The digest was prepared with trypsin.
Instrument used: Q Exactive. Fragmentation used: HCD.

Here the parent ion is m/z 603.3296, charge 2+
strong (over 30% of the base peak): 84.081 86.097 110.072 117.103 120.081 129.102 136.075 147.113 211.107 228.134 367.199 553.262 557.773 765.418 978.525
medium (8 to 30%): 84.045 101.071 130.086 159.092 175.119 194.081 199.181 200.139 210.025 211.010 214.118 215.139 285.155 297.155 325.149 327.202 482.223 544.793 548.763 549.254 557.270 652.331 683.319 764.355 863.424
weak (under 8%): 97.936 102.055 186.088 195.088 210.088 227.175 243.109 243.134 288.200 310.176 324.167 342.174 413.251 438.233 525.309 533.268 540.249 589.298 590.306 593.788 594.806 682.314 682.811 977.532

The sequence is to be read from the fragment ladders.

The neutral mass is 1204.645 Da for the 2+ precursor at m/z 603.3296.

Beginning at water plus a proton (19.018), read the y ions from the C-terminus:
y1 147.113: +128.095 = K
y2 310.176: +163.063 = Y
y3 367.199: +57.023 = G
y4 482.223: +115.024 = possibly D
y5 553.262: +71.039 = A
y6 652.331: +99.069 = V
y7 765.418: +113.087 = L/I
y? 978.525: +213.107 = a gap, perhaps G + R, or N + V
MH+ minus the last y ion: 227.13 = a gap, perhaps A + R, or L/I + N, or Q + V

Reading from the N-terminal end, the b series starts at a proton (1.007):
b2 228.134: +227.127 = a gap, perhaps A + R, or L/I + N, or Q + V
b3 285.155: +57.021 = G
b4 342.174: +57.019 = G

Between the cleavages of b 342.174 and y 765.418, by the precursor mass: 99.07 = V

Reading, N- to C-terminus: <227.127>GGVLVA<115.024>GYK (unresolved stretches are given as masses). L is written for L/I.

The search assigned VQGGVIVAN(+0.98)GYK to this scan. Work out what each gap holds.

227.127: VQ, 227.127 by calculation
115.024: N(+0.98), 115.027 by calculation
The whole peptide comes to 1204.645 Da, against 1204.645 measured.

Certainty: near certain
Identified fragments:
mz,ion
147.113,y1
310.176,y2
367.199,y3
482.223,y4
553.262,y5
652.331,y6
765.418,y7
978.525,y10
228.134,b2
285.155,b3
342.174,b4
129.102,y1-H2O
130.086,y1-NH3
211.107,b2-NH3
324.167,b4-H2O
325.149,b4-NH3
200.139,a2
186.088,int(QG)
214.118,int(GGV)
243.109,int(QGG)
327.202,int(GGVI)
84.045,immonium Q-NH3
84.081,immonium K-NH3
86.097,immonium L/I
101.071,immonium Q
136.075,immonium Y